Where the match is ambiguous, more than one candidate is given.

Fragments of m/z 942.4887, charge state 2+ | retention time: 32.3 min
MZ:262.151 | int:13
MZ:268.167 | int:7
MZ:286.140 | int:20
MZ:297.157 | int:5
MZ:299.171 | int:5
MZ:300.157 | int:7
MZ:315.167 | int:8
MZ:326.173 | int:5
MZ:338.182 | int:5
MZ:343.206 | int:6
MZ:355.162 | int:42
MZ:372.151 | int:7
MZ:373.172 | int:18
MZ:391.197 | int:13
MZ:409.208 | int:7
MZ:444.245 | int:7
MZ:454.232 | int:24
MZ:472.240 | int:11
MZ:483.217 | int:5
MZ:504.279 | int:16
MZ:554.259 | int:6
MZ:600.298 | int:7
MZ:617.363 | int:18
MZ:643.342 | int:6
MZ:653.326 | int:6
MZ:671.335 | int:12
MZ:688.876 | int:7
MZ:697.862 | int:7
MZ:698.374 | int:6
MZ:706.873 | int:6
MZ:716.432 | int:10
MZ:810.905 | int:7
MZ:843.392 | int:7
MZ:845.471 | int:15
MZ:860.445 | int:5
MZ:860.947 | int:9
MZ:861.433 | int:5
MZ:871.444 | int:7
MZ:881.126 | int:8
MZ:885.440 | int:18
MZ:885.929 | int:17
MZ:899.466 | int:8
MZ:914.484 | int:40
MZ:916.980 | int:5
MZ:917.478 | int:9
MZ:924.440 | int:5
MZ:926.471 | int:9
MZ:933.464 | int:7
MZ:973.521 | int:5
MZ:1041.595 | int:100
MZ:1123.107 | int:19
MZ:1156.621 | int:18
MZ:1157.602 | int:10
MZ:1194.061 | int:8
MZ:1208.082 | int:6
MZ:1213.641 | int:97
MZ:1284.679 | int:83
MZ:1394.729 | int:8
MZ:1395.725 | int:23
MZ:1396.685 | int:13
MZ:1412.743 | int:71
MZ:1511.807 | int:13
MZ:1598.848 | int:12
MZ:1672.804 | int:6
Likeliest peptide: GEVSVQAGDPVEVLLESR 99%
Chemical formula: C80H134N22O30
Calculated mass: 1882.9636 Da
Explained intensity: 72%
Cleavages seen: 13 of 17
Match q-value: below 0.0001
Protein match: Small ribosomal subunit protein bS1 (BHS09_18710, A0A4Y6CGN8)
Organism: Myxococcus xanthus
Neutral mass: 1882.963 Da
Matched peaks:
- 262.151: y2
- 286.140: b3
- 297.157: int SVQ-H2O
- 299.171: int VQA
- 315.167: int SVQ
- 326.173: int PVE
- 355.162: b4-H2O
- 372.151: int QAGD
- 373.172: b4
- 391.197: y3
- 444.245: a5
- 454.232: b5-H2O
- 472.240: b5
- 504.279: y4
- 600.298: b6
- 617.363: y5
- 643.342: a7
- 653.326: b7-H2O
- 671.335: b7
- 697.862: y13-H2O 2+
- 706.873: y13 2+
- 716.432: y6
- 843.392: b9
- 845.471: y7
- 1041.595: y9
- 1156.621: y10
- 1213.641: y11
- 1284.679: y12
- 1394.729: y13-H2O
- 1395.725: y13-NH3
- 1412.743: y13
- 1511.807: y14
- 1598.848: y15

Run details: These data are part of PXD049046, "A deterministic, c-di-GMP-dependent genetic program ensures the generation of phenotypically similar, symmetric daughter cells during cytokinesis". Sampled organism(s): Myxococcus xanthus. Conditions of this sample: material: cells; treatment: biotin 100 µM and cephalexin 35 µg/ml; time: 4 h; medium: 1% CTT liquid medium; extract: streptavidin enrichment of biotinylated proteins, on-bead tryptic digest. Proteins were digested with trypsin. MS/MS on Orbitrap Exploris 480, fragmentation by HCD.